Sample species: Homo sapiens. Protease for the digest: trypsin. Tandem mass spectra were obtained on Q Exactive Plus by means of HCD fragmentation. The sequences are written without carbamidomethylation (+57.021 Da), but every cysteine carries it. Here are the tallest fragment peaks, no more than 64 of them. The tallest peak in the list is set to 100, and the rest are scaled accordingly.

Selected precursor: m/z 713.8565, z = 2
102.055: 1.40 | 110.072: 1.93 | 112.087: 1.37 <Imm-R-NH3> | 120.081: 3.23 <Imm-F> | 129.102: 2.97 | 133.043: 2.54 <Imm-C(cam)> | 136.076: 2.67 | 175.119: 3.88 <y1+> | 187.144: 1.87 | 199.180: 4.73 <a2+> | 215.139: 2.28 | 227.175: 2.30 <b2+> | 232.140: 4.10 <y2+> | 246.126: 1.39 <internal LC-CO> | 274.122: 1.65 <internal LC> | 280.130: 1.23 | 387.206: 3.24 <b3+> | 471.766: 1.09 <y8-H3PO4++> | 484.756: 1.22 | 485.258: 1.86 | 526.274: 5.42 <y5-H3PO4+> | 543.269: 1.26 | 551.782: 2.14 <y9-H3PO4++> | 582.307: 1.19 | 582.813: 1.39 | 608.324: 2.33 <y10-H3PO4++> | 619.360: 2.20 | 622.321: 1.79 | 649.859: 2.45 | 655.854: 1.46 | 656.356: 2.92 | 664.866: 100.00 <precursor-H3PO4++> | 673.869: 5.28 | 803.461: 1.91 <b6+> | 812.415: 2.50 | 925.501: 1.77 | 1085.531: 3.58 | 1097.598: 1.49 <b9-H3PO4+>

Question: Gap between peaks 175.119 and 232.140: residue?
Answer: Difference 57.021, in line with glycine (G) (residue mass 57.021).

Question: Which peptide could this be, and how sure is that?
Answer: ILCLFRPQS(ph)GR [high]

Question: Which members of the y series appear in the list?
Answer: y1 and y2.